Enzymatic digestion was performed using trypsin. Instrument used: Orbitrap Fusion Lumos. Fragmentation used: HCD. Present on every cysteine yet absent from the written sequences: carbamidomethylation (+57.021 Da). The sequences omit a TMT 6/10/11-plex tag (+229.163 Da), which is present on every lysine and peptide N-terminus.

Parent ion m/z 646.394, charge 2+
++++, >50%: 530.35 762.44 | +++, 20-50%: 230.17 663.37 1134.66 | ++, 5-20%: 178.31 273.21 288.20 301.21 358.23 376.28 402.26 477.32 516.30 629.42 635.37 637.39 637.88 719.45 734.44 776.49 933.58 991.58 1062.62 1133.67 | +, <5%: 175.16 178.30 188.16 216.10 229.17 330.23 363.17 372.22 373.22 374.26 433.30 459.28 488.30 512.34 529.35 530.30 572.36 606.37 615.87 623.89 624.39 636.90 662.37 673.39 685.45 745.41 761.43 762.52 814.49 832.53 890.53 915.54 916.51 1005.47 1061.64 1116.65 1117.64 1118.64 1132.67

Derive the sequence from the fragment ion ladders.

In neutral form, the 2+ precursor at m/z 646.394 has a mass of 1290.773 Da.

From a start of water plus a proton (19.018), the y ions read from the C-terminal end:
y1 376.28: +357.26 = K(+229.16)
y2 433.30: +57.02 = G
y3 530.35: +97.05 = P
y4 629.42: +99.07 = V
y5 776.49: +147.07 = F
y6 890.53: +114.04 = N
y7 991.58: +101.05 = T
Spacing between the final y ion and MH+: 300.20 = A with the terminal +229.16

b series, read from the N-terminus, starting from a proton (1.007):
b1 301.21: +300.20 = A with the terminal +229.16
b2 402.26: +101.05 = T
b3 516.30: +114.04 = N
b4 663.37: +147.07 = F
b5 762.44: +99.07 = V
b7 916.51: +154.07 = maybe G + P; order not shown
How far from the last b ion to MH+ minus water? 357.26 = K(+229.16)

Spectrum assigned to ATNFVPGK (calc. 1290.770 Da).

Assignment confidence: very high
Fragment annotation:
- 376.28: y1
- 433.30: y2
- 530.35: y3
- 629.42: y4
- 776.49: y5
- 890.53: y6
- 991.58: y7
- 301.21: b1
- 402.26: b2
- 516.30: b3
- 663.37: b4
- 762.44: b5
- 916.51: b7
- 512.34: y3-H2O
- 745.41: b5-NH3
- 273.21: a1
- 374.26: a2
- 488.30: a3
- 635.37: a4
- 734.44: a5
- 637.39: p-H2O^2
- 637.88: p-NH3^2
- 216.10: internal-TN
- 363.17: internal-TNF
- 230.17: whole tag